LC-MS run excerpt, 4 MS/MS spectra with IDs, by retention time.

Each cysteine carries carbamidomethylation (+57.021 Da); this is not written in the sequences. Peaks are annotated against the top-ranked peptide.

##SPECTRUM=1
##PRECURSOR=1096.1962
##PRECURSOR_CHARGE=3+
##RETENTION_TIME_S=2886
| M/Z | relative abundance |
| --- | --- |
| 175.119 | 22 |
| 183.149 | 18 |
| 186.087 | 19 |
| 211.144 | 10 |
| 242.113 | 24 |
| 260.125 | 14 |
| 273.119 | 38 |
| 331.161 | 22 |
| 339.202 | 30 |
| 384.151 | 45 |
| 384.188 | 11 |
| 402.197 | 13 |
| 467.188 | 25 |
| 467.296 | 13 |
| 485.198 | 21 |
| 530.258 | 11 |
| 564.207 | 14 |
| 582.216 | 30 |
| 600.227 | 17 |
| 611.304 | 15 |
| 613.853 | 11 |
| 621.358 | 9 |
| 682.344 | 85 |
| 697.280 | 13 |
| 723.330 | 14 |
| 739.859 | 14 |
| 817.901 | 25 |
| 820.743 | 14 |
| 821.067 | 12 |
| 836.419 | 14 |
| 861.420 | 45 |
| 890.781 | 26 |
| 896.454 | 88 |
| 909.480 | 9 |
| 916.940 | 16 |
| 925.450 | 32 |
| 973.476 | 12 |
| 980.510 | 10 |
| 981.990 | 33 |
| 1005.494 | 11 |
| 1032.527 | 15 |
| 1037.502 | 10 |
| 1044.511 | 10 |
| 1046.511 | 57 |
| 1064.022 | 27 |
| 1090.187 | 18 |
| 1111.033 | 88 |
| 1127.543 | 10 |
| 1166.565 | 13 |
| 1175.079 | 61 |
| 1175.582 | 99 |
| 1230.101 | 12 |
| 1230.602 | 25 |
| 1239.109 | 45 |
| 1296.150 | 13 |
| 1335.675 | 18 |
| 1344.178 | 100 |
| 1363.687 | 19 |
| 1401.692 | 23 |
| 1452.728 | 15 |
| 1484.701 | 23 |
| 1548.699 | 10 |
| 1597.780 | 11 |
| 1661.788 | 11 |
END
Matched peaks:
y1 175.12
int PL-CO 183.15
int GQ 186.09
int PL 211.14
int SGQ 273.12
int PLQ 339.20
b4 384.15
b5-H2O 467.19
int PLQK 467.30
b5 485.20
b6-H2O 582.22
b6 600.23
y10 2+ 611.30
y12 2+ 682.34
b7 697.28
y13 2+ 739.86
y15 2+ 817.90
y16 2+ 861.42
y17-NH3 2+ 916.94
y17 2+ 925.45
y18-NH3 2+ 973.48
y18 2+ 981.99
y19-H2O 2+ 1037.50
y19 2+ 1046.51
precursor-H2O 3+ 1090.19
y20 2+ 1111.03
y21-NH3 2+ 1166.57
y21 2+ 1175.08
y21 2+ M+1 1175.58
y22-H2O 2+ 1230.10
y22-NH3 2+ 1230.60
y22 2+ 1239.11
y24-NH3 2+ 1335.68
y24 2+ 1344.18
y12 1363.69
y25 2+ 1401.69
Candidates, best first:
1) [Gln->pyro-Glu]-QSGQTDPLQKEELQSGVDAANSAAQQYQRR (0.99)
Intensity explained: 71%
Taxon: Homo sapiens
Residues the ladder does not order: Q1-Q4, G16-V17, N21-R29

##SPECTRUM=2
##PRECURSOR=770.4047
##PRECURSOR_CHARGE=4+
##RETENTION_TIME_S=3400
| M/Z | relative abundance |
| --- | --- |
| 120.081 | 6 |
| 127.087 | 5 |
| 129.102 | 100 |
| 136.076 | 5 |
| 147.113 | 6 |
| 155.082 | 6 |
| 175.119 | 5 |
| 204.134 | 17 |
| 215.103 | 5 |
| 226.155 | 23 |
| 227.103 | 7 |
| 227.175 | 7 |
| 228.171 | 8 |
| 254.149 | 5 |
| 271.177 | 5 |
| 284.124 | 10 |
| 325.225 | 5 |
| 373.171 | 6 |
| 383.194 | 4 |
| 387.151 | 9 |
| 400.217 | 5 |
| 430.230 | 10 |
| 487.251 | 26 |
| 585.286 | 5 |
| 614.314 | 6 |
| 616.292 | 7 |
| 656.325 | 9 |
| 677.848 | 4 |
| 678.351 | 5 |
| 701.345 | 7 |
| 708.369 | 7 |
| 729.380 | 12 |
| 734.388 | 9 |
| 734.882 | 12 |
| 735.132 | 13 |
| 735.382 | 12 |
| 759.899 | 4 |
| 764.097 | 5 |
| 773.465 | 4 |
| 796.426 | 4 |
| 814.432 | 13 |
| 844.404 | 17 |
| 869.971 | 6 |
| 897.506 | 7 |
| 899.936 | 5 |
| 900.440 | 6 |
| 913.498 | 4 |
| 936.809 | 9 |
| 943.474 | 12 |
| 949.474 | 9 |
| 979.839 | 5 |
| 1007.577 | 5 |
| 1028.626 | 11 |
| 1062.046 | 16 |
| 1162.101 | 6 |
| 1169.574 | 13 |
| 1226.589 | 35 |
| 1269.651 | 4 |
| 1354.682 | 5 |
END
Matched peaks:
b2-H2O 2+ 127.09
y1-H2O 129.10
y1 147.11
int GP 155.08
y2 204.13
int DV 215.10
int PK 226.16
int PE 227.10
int KV 228.17
b2-NH3 254.15
b2 271.18
int GPE 284.12
int PKV 325.23
int GPEV 383.19
int GDVD 387.15
int KGDV 400.22
y4 430.23
y5 487.25
y11 2+ 585.29
y6 616.29
int PKVESD 656.33
y13 2+ 677.85
y13 2+ M+1 678.35
y20 3+ 708.37
y7 729.38
y14 2+ 734.39
y28 4+ 734.88
y28 4+ M+1 735.13
y28 4+ M+2 735.38
y8 844.40
y17 2+ 899.94
y17 2+ M+1 900.44
y27 3+ 936.81
y9 943.47
y18 2+ 949.47
y20 2+ 1062.05
y22 2+ 1162.10
y11 1169.57
y12 1226.59
y13 1354.68
Candidates, best first:
1) [Carbamyl]-VKGDVDVSLPKVESDLKGPEVDIEGPEGK (0.98)
Intensity explained: 81%
Taxon: Homo sapiens
Residues the ladder does not order: G3-V7, S8-L9, P10-K11, E13-D15, P19-E20, P26-E27

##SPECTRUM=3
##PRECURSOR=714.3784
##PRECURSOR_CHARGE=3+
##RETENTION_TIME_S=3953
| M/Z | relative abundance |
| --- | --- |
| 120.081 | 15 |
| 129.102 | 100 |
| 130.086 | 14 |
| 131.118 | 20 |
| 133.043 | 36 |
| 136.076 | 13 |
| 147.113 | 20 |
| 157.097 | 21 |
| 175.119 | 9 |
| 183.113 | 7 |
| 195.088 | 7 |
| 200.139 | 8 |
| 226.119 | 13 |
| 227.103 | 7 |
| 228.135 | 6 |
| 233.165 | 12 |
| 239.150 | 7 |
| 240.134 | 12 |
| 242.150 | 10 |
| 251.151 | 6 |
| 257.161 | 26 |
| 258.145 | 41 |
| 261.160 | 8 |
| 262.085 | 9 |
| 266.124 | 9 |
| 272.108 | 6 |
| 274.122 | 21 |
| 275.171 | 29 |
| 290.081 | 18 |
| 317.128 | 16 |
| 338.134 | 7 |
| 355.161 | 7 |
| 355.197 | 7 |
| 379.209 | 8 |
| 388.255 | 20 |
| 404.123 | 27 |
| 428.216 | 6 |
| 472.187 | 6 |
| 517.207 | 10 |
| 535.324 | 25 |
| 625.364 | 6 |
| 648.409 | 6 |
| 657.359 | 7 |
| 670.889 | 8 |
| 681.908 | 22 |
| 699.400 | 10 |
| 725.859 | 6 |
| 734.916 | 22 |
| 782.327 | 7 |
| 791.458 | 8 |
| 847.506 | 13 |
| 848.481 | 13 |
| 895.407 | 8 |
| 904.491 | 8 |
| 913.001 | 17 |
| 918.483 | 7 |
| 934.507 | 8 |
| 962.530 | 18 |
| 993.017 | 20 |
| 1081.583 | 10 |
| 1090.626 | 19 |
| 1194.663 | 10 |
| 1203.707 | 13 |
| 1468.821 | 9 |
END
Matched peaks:
imm. F 120.08
a1 129.10
y1-NH3 130.09
imm. C(cam) 133.04
y1 147.11
b1 157.10
int GH 195.09
int NI-CO 200.14
int NI 228.14
int IF-CO 233.17
int QI 242.15
int HL 251.15
y2-H2O 257.16
y2-NH3 258.15
int IF 261.16
int CE-CO 262.09
int AGH 266.12
y2 275.17
int CE 290.08
b2 317.13
int IAGH 379.21
y3 388.26
int CEN 404.12
int ENIA 428.22
int CENI 517.21
y4 535.32
y5 648.41
y11 2+ 670.89
y12 2+ 699.40
y13 2+ 734.92
y14 2+ 791.46
y7 847.51
y15 2+ 848.48
y16-NH3 2+ 904.49
y16 2+ 913.00
y8 962.53
y17 2+ 993.02
y9 1090.63
y10 1203.71
y13 1468.82
Candidates, best first:
1) [Carbamyl]-LCENIAGHLKDAQIFIQK (0.99)
Intensity explained: 75%
Taxon: Homo sapiens
Residues the ladder does not order: A12-Q13

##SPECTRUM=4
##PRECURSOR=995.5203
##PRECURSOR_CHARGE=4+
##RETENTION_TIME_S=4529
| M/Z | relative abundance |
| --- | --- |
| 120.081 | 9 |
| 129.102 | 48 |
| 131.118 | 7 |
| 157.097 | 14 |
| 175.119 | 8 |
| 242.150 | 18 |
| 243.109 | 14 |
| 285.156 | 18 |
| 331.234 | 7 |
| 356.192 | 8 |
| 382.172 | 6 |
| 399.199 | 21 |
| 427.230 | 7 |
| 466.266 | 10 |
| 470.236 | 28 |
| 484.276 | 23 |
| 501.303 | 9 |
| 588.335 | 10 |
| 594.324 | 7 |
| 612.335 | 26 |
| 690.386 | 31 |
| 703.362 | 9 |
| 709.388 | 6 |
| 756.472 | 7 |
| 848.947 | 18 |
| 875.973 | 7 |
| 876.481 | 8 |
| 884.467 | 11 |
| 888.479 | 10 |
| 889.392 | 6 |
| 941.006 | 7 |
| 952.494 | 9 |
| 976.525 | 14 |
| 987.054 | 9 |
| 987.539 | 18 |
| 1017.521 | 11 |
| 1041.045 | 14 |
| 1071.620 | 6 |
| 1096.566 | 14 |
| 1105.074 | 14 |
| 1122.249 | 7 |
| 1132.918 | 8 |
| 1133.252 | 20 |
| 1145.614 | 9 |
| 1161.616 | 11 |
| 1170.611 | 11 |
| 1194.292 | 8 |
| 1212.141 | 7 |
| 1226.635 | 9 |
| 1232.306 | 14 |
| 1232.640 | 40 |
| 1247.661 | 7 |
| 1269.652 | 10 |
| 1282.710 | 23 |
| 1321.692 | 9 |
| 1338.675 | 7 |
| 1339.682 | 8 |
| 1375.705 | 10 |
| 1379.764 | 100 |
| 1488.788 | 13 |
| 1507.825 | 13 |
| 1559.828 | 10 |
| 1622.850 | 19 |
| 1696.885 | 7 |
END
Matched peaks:
imm. F 120.08
a1 129.10
b1 157.10
int LQ 242.15
int QN 243.11
b2 285.16
y3 331.23
b3-NH3 382.17
b3 399.20
int QNAL 427.23
b4 470.24
y5 588.34
y6 703.36
y15 2+ 848.95
y16 2+ 884.47
y8 888.48
y17 2+ 941.01
y18 2+ 976.53
y9 1017.52
y19 2+ 1041.05
y20-NH3 2+ 1096.57
y20 2+ 1105.07
y30 3+ 1132.92
y30 3+ M+1 1133.25
y10 1145.61
y21 2+ 1161.62
y31 3+ 1170.61
y32 3+ 1194.29
y22 2+ 1212.14
y33 3+ 1232.31
y33 3+ M+1 1232.64
y23 2+ 1247.66
b11 1338.68
b11 M+1 1339.68
y12 1375.71
y13 1488.79
y14 1559.83
y15 1696.89
Candidates, best first:
1) [Carbamyl]-LQNALNEQRVEFATLQEALAHALTEKEGKDQELAK (0.99)
Intensity explained: 56%
Taxon: Homo sapiens
Residues the ladder does not order: N6-E11, T24-E25, G28-K29, Q31-E32, L33-K35

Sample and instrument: This one is from Homo sapiens. Experimental condition: clinical group: histologically normal; time: adult; material: natural killer cells; extract: basic reversed-phase peptide fractionation; method: basic reversed-phase fractionation, LTQ Orbitrap Elite; fraction: 26. The peptides come from proteins digested with trypsin. The experiment used HCD for fragmentation.